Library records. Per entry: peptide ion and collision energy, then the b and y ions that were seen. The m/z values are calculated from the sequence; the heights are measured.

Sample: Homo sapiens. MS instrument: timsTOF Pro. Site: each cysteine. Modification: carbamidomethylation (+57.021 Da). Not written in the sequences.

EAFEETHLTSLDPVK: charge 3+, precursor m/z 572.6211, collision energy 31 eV
343.234(58) y3
458.261(52) y4
505.287(86) y9++
555.811(75) y10++
620.333(69) y11++
658.377(100) y6
684.854(66) y12++
758.388(69) y13++
759.425(96) y7
872.509(46) y8
1009.568(30) y9
1110.615(7) y10
1239.658(39) y11

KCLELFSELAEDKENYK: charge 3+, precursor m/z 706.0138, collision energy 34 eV
398.695(100) y6++
463.217(68) y7++
504.247(59) b8++
531.260(66) b4
555.277(57) y9++
619.799(39) y10++
644.344(26) b5
663.315(16) y11++
681.357(44) y5
791.412(49) b6
793.391(23) y13++
796.384(40) y6
878.444(58) b7
914.454(60) y15++
925.426(24) y7
994.469(44) y16++
996.463(62) y8
1007.487(33) b8
1109.547(38) y9
1120.571(33) b9
1191.608(13) b10
1238.590(12) y10
1325.622(14) y11

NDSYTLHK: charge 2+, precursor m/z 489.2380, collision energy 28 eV
230.077(100) b2
284.172(100) y2
498.303(53) y4
661.367(66) y5
748.399(84) y6
863.426(54) y7